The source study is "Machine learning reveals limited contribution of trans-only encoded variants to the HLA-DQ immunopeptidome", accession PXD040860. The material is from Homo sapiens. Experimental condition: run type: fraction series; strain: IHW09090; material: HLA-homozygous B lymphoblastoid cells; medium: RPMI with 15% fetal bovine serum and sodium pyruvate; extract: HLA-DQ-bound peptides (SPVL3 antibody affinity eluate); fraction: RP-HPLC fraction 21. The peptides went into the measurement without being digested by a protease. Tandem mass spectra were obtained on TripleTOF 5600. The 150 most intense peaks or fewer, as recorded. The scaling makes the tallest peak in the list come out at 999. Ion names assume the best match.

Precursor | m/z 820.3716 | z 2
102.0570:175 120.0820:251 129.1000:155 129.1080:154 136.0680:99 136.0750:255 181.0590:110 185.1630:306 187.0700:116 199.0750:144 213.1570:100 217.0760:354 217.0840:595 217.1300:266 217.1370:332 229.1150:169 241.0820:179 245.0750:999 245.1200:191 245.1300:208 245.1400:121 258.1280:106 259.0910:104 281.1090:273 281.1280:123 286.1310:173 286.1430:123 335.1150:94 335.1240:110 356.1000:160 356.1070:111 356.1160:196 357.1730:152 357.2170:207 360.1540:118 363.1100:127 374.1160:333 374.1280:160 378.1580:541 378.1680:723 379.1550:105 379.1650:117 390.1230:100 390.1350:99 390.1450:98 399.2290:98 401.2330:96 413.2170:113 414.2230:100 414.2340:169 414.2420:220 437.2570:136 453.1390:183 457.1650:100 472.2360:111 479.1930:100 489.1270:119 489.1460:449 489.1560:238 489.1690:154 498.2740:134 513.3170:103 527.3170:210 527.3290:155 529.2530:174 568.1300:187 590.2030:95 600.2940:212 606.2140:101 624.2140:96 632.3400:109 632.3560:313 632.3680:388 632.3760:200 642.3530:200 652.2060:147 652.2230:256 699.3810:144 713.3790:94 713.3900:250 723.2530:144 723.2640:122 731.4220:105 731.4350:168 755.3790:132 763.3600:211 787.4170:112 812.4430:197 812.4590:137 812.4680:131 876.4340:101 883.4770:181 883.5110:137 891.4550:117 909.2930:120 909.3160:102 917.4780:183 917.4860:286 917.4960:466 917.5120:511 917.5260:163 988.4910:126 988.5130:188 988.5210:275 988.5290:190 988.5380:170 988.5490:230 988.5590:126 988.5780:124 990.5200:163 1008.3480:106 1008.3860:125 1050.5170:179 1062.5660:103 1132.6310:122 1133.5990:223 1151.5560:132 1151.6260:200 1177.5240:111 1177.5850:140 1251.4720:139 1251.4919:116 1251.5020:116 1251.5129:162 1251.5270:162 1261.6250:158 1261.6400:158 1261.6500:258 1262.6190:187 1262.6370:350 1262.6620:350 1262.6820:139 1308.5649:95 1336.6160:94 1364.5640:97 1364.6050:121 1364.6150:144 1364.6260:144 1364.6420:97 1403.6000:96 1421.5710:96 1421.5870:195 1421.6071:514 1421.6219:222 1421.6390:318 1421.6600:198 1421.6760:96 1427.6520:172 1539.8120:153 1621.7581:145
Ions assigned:
  632.36 y6
  731.44 y7 +V
  917.50 y9 +GE
  988.53 y10 +A
  245.08 b2 +DE
  374.12 b3 +E
  489.15 b4 +D
  652.21 b5 +Y
  723.25 b6 +A
  909.32 b8 +GE
  1008.39 b9 +V
  1251.51 b11 +KD
  1364.61 b12 +L
  1421.61 b13 +G
  357.22 y7-H2O(2+)
  1133.60 y11-H2O
  356.11 b3-H2O
  1403.60 b13-H2O
  217.08 a2
  624.21 a5
  414.23 internal GEVK
  136.08 imm. Y
Interpretation: DEEDYAGEVKDLGLS
Confidence in the match: 0.99
Chemical formula: C69H106N16O30 | Mass error: +1.6 ppm | Explained intensity: 21% | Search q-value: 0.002 | Source protein: Protein disulfide-isomerase A4 (PDIA4, P13667) | Protein positions: 454-468 | Protein's organism: Homo sapiens | Order not shown by the fragments: D1-E2, G7-E8, K10-D11, L14-S15